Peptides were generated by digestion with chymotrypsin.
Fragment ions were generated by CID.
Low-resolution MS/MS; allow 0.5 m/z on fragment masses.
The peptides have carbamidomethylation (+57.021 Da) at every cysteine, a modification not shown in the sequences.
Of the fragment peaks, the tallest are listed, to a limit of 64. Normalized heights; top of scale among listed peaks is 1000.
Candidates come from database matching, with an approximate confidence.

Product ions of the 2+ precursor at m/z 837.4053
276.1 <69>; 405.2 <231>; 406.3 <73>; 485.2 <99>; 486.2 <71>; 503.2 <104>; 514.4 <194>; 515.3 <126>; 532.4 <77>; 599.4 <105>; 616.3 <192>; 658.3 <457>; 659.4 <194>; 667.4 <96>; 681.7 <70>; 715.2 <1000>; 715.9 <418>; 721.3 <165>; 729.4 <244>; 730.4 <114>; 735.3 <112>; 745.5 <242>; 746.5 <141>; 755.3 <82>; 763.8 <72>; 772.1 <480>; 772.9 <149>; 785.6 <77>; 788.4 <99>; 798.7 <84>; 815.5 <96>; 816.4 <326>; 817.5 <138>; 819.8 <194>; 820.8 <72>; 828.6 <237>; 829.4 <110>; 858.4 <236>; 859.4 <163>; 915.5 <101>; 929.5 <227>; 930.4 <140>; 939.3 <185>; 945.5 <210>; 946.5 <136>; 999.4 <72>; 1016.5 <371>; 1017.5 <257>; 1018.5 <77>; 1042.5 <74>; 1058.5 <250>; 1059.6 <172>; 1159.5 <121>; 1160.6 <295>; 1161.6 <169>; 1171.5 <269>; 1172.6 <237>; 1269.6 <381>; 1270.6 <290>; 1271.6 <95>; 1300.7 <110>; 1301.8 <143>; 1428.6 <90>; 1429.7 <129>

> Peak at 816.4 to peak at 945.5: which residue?
The gap amounts to 129.1; the matching residue is glutamate (E) at residue mass 129.0.

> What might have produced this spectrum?
FQEPGVAEAELEQNL (near certain, 99%)

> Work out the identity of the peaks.
276.1 -> b(2)+, 405.2 -> b(3)+, 406.3 -> b(3)+ iso1, 485.2 -> b(4)-NH3+ or y(4)-H2O+, 503.2 -> y(4)+, 616.3 -> y(5)+, 658.3 -> b(6)+, 659.4 -> b(6)+ iso1, 729.4 -> b(7)+, 730.4 -> b(7)+ iso1, 745.5 -> y(6)+, 746.5 -> y(6)+ iso1, 816.4 -> y(7)+, 817.5 -> y(7)+ iso1, 828.6 -> precursor-H2O++, 858.4 -> b(8)+, 859.4 -> b(8)+ iso1, 929.5 -> b(9)+, 930.4 -> b(9)+ iso1, 945.5 -> y(8)+, 946.5 -> y(8)+ iso1, 999.4 -> y(9)-NH3+, 1016.5 -> y(9)+, 1017.5 -> y(9)+ iso1, 1058.5 -> b(10)+, 1059.6 -> b(10)+ iso1, 1171.5 -> b(11)+, 1172.6 -> y(11)+, 1269.6 -> y(12)+, 1270.6 -> y(12)+ iso1, 1300.7 -> b(12)+, 1428.6 -> b(13)+

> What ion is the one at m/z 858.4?
For m/z 858.4, the assignment is b(8)+: the first 8 residues (FQEPGVAE), charge 1+.

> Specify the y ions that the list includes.
y4, y5, y6, y7, y8, y9, y11 and y12.

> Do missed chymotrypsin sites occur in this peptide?
2 missed, following F1 and L11.

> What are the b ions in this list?
b2, b3, b6, b7, b8, b9, b10, b11, b12 and b13.